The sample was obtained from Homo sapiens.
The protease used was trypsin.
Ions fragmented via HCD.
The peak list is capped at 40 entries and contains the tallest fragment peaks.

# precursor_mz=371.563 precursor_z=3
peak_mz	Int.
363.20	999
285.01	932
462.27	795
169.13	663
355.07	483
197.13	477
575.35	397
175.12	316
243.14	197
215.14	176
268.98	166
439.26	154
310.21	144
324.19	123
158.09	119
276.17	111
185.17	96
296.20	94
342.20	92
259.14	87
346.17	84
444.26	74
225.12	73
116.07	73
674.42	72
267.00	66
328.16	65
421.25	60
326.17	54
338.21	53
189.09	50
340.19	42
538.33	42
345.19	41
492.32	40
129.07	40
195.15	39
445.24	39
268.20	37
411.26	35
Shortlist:
  EIVPVLVSTR, probability 99%
Theoretical neutral mass: 1111.6601 Da | Backbone bonds with an ion: 9 of 9 | Observed mass: 1111.667 Da | Order not fixed by the main ion series: none
Explained peaks: 158.09 = y1-NH3; 169.13 = int(VP-CO); 175.12 = y1; 189.09 = int(ST); 197.13 = int(VP); 215.14 = a2; 225.12 = b2-H2O; 243.14 = b2; 259.14 = y2-NH3; 276.17 = y2; 296.20 = int(VPV); 310.21 = int(IVP); 324.19 = b3-H2O; 342.20 = b3; 345.19 = y3-H2O; 346.17 = y3-NH3; 363.20 = y3; 411.26 = a4; 421.25 = b4-H2O; 439.26 = b4; 444.26 = y4-H2O; 445.24 = y4-NH3; 462.27 = y4; 492.32 = y9²⁺; 538.33 = b5; 575.35 = y5; 674.42 = y6